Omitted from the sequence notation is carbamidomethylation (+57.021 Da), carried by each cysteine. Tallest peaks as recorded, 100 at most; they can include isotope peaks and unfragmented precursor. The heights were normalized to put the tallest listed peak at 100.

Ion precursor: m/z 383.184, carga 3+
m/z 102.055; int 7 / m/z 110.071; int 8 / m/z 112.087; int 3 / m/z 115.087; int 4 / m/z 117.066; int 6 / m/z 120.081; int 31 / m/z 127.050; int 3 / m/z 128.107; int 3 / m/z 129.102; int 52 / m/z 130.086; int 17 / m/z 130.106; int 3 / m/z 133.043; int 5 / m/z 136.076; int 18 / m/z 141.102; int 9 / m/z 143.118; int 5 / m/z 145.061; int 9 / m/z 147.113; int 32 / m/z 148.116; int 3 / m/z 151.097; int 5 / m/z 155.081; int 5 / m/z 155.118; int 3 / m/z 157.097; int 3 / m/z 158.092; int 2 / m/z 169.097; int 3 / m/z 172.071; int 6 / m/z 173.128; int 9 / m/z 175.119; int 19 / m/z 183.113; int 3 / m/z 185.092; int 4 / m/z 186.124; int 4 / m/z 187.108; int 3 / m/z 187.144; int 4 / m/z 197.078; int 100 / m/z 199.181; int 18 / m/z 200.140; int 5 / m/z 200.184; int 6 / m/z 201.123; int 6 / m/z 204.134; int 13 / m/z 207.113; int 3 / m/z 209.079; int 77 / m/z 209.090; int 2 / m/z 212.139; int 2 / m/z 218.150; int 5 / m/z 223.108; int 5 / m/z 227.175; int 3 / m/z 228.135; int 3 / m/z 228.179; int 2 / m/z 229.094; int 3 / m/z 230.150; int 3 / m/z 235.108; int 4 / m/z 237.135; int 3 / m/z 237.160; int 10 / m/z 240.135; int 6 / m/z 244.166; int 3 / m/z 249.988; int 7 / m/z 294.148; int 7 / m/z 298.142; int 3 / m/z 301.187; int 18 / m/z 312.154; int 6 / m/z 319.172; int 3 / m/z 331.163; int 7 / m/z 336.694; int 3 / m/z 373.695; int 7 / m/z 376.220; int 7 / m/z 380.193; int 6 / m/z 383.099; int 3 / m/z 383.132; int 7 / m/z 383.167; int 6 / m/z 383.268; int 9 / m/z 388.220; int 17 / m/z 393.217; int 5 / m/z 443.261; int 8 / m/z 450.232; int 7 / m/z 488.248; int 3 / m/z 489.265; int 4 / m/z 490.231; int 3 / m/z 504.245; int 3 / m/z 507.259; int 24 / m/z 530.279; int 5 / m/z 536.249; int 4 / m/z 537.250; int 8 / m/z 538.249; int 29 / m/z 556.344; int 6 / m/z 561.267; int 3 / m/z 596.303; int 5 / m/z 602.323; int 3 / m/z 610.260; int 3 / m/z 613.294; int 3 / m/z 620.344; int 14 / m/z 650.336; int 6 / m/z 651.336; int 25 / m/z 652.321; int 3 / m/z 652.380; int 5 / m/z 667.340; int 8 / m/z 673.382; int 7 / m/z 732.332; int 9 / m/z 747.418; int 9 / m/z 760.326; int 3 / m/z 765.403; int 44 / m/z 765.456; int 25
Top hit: KSDFGD(-h2o)GASPGK (confidence 85%); alternatively other (confidence 15%)
Chemical formula: C49H74N14O18; Monoisotopic mass: 1146.5306 Da; Explained intensity: 23%; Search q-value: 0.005; Protein: Heterogeneous nuclear ribonucleoprotein 1-like (LOC104220629, A0A1U7W5C3); Protein positions: 5-16; Precursor neutral mass: 1146.530 Da; Order taken from the database: K1-D3, F4-G5, D6-A8
Ion assignments: 120.081 F immonium, 129.102 y1-H2O+, 130.086 y1-NH3+, 130.106 y1-H2O+ isotope, 147.113 y1+, 148.116 y1+ isotope, 151.097 y3++, 186.124 y2-H2O+, 187.108 y2-NH3+, 204.134 y2+, 298.142 y7-H2O++, 301.187 y3+, 331.163 b3+, 388.220 y4+, 613.294 y7+, 732.332 a8+, 760.326 b8+

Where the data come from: The origin of the sample is Nicotiana benthamiana. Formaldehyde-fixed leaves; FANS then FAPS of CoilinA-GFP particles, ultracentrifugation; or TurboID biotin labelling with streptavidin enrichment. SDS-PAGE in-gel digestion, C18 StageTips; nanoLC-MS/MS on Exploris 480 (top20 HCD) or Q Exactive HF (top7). Sample conditions: material: leaf nuclear fractions and isolated Cajal bodies; extract: fluorescence-activated sorted nuclei and particles, crosslink reversed; method: label-free, Orbitrap Exploris 480, top20 HCD; pooled peak list. Digestion was done with trypsin. Processing: isotope clusters collapsed and converted to charge 1; other peaks left as measured.